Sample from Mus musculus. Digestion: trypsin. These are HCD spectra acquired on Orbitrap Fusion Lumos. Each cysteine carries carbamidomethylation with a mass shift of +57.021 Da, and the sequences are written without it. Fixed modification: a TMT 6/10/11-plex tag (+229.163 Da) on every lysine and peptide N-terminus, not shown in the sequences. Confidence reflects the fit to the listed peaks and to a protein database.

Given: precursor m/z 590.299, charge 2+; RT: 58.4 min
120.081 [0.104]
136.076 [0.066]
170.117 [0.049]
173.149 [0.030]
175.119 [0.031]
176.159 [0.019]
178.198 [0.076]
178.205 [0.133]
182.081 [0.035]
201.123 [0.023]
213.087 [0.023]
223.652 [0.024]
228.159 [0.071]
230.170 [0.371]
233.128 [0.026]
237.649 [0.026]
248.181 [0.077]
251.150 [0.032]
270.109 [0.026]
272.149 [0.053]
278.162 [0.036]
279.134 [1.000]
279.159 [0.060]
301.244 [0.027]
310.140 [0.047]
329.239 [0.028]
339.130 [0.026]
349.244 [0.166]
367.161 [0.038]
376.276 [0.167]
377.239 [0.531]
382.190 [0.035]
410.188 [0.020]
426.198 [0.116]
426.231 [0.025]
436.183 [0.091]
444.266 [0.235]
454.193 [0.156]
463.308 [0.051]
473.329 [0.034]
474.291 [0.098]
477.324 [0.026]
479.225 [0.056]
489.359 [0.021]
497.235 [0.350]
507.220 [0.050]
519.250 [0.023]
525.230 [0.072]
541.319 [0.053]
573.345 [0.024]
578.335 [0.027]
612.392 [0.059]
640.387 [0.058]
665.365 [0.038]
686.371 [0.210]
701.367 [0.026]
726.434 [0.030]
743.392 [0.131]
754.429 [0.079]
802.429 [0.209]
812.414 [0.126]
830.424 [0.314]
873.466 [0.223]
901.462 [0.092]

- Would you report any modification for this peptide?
  None to report.

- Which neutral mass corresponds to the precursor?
  By the relation M = (m/z − 1.00728) × 2, M is 1178.583 Da.

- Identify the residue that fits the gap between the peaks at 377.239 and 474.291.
  Measured gap 97.052 versus residue mass 97.053: a match to proline (P).

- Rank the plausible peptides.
  - FPPDGSAPY | confident, 99%

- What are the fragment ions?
  120.08 imm(F), 136.08 imm(Y), 182.08 y1, 213.09 int. PD, 230.17 whole tag, 270.11 int. PDG, 279.13 y2, 310.14 int. PPD, 349.24 a1, 367.16 int. PPDG, 377.24 b1, 454.19 int. PPDGS, 474.29 b2, 525.23 int. PPDGSA, 686.37 b4, 743.39 b5, 802.43 a6, 812.41 b6-H2O, 830.42 b6, 873.47 a7, 901.46 b7

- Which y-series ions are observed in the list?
  y1 and y2.

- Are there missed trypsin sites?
  Missed sites: 0.

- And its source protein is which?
  Fructose-1,6-bisphosphatase 1 (Fbp1, Q9QXD6), residues 233 to 241.